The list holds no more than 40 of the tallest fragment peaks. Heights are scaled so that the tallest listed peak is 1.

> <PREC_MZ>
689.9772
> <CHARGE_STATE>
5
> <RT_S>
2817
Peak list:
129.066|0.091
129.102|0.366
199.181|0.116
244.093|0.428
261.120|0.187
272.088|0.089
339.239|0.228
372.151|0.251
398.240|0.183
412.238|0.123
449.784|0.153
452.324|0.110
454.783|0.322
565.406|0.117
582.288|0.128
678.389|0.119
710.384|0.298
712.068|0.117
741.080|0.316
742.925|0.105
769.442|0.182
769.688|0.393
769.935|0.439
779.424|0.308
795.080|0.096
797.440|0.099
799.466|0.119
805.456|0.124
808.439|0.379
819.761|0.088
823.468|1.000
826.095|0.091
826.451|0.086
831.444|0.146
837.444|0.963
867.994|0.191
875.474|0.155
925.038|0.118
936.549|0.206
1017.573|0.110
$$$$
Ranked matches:
1. AGDQPLKIISSDSTGQLHLLMVNETRPRLQK (99%)
PTMs: none
Formula: C148H253N45O47S
Calculated mass: 3444.8511 Da
Precursor error: -0.4 ppm
Explained intensity: 68%
Protein: Diphthine methyltransferase (DPH7, Q9BTV6)
Location: 157-187
Organism: Homo sapiens
Neutral mass: 3444.850 Da
Residues whose order the peaks leave open: A1-G2, P5-L6, G15-L17, L20-E24, T25-K31
Peak identities: b2 at 129.066, y1-H2O at 129.102, b3 at 244.093, int. PLK at 339.239, b4 at 372.151, b8^2 at 412.238, y7^2 at 449.784, int. PLKI at 452.324, int. PLKII at 565.406, b6 at 582.288, y17^3 at 678.389, b7 at 710.384, y18^3 at 712.068, y19^3 at 741.080, y12^2 at 742.925, y20^3 at 779.424, y13^2 at 799.466, b8-H2O at 805.456, y21^3 at 808.439, b8 at 823.468, y22^3 at 837.444, y14^2 at 867.994, b9 at 936.549

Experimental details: The sample was sourced from Homo sapiens. The enzyme used for digestion was trypsin. Frag. method: HCD.